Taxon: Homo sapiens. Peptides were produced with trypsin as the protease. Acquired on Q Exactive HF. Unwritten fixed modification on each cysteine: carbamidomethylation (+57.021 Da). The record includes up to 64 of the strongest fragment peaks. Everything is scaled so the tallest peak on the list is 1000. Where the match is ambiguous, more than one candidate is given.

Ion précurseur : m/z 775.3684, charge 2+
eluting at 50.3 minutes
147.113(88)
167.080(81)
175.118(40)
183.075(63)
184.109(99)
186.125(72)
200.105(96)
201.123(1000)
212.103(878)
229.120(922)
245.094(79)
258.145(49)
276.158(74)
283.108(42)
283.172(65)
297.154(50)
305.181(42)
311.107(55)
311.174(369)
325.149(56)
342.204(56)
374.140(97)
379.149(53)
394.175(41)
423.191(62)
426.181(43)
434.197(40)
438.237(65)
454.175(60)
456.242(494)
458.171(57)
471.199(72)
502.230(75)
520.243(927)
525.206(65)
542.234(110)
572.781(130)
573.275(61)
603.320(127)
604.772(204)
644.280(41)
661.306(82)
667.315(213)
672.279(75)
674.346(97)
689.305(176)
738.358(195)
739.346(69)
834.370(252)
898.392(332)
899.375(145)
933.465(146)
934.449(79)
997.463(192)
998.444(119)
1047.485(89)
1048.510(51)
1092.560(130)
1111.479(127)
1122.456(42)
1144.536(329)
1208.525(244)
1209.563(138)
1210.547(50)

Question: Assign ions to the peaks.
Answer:
a2: 201.123
y4: 520.243
b2: 229.120
int. PN: 212.103
int. PNV: 311.174
y7: 898.392
y10: 1208.525
y5: 667.315
y10^2: 604.772
y6: 738.358
y8: 997.463
int. PNVCAF: 689.305
y10-CH4SO^2: 572.781
y9: 1111.479
int. PN-CO: 184.109
int. PM[Oxidation]E: 374.140
y1: 147.113
y11^2: 661.306
int. PM[Oxidation]: 245.094
y4-H2O: 502.230
y2: 276.158
int. PNVC: 471.199
y3: 423.191
b3: 342.204
y2-H2O: 258.145

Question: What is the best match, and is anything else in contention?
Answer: DLLPNVCAFPM[Oxidation]EK (fairly high)

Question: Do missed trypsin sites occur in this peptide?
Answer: None were missed.

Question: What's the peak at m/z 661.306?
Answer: m/z 661.306: y11^2, the last 11 residues (LPNVCAFPMEK), charge 2+.

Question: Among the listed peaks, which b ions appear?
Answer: b2 and b3.